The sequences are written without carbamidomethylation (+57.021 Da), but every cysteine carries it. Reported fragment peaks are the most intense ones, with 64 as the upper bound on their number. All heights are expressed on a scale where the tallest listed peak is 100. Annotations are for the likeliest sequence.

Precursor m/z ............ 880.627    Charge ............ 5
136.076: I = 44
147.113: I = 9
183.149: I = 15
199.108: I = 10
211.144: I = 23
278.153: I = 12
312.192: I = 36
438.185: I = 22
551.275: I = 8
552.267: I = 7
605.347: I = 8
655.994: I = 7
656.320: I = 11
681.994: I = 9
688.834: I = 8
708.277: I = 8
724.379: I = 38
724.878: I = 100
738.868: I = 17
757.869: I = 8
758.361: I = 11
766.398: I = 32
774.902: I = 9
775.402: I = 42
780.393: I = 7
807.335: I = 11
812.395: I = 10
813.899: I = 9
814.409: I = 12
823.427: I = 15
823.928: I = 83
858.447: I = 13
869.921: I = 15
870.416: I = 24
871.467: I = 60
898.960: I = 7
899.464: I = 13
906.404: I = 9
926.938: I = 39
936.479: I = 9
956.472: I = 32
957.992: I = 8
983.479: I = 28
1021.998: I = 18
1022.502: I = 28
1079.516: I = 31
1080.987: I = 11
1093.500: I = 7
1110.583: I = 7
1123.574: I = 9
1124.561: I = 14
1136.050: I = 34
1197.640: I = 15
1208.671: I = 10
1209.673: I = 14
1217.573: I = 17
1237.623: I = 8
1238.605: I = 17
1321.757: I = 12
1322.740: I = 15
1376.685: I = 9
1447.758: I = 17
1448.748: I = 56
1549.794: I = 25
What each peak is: 147.113 [y1], 688.834 [y12++], 813.899 [y14++], 898.960 [y16++], 956.472 [y17++], 1021.998 [y18++], 1079.516 [y19++], 1136.050 [y20++], 1217.573 [y21++], 211.144 [b2], 738.868 [b14++], 812.395 [b15++], 869.921 [b16++], 926.938 [b17++], 983.479 [b18++], 766.398 [y7-H2O], 183.149 [a2], 136.076 [Y immonium], 870.416 [b16++ iso1], 899.464 [y16++ iso1], 1022.502 [y18++ iso1]
Putative peptide: IPVDASKPNPNDVEFDNLYLDMN(+0.98)GIIHPCTHPEDKPAPK
Conf.: 80%
Next best: anything else (confidence 20%)

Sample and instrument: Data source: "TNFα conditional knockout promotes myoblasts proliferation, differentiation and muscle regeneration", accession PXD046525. Species of origin: Mus musculus. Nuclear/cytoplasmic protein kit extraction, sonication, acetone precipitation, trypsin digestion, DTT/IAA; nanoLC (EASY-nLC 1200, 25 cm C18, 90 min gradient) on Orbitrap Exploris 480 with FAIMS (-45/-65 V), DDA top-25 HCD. Enzyme: trypsin. The fragmentation method was HCD, and the measurements were made on Orbitrap Exploris 480.